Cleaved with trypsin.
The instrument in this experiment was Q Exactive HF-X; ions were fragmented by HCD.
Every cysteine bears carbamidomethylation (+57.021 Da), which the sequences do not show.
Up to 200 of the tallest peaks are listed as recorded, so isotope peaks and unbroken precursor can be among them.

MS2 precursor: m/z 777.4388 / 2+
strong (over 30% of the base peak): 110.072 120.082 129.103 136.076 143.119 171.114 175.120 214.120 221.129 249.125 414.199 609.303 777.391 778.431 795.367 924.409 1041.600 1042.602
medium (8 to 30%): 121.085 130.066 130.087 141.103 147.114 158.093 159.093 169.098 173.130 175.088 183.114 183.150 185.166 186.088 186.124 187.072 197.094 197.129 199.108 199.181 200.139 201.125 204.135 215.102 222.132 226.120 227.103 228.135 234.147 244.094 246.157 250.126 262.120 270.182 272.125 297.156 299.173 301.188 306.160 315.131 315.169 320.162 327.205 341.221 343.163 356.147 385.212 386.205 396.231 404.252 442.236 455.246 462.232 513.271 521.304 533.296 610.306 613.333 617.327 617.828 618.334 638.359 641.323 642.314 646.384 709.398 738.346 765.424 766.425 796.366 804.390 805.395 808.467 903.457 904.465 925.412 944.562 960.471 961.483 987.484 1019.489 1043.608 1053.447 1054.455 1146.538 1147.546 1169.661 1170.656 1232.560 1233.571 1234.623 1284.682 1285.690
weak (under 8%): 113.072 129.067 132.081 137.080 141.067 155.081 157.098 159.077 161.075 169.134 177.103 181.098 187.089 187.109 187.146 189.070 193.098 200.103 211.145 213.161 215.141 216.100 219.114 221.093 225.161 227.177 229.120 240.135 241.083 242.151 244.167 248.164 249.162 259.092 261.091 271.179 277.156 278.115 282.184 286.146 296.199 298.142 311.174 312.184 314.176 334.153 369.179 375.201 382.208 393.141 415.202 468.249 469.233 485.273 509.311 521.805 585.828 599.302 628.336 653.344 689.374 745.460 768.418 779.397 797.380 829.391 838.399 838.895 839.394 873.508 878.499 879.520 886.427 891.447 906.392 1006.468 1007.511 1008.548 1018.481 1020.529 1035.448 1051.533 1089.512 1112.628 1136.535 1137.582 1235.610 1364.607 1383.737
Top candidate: AVVDGAPAQVLEAVSK
Confidence in the match: confident
Other possibilities: none
Mods: none
Matched intensity: 25%
Bond coverage: 12 of 15
Order taken from the database: A1-V2, P7-A8, A13-V14
Peak identities:
129.103: y1-18
130.087: y1-17
143.119: a2
147.114: y1
171.114: b2
226.120: int(GAP)
234.147: y2
240.135: int(APA)
244.094: int(DGA)
270.182: b3
272.125: int(VDG)
297.156: int(PAQ)
299.173: int(AQV)
341.221: int(QVL)
343.163: int(VDGA)
385.212: b4
404.252: y4
442.236: b5
485.273: a6
509.311: int(PAQVL)
513.271: b6
521.304: y10^2
521.805: y10^2+i
533.296: y5
638.359: int(PAQVLE)
646.384: y6
745.460: y7
873.508: y8
1041.600: y10
1042.602: y10+i
1043.608: y10+2i
1112.628: y11
1169.661: y12
1170.656: y12+i
1284.682: y13
1285.690: y13+i
Looks chimeric with: AFVHWYVGEGMEEGEFSEAR, 3+, precursor 777.35. Ions: y1 175.120, b2 219.114, y2 246.157, y3 375.201, b4 455.246, y4 462.232, y5 609.303, b5 641.323, y6 738.346, y7 795.367, b6 804.390, b7 903.457, y8 924.409, b10 1146.538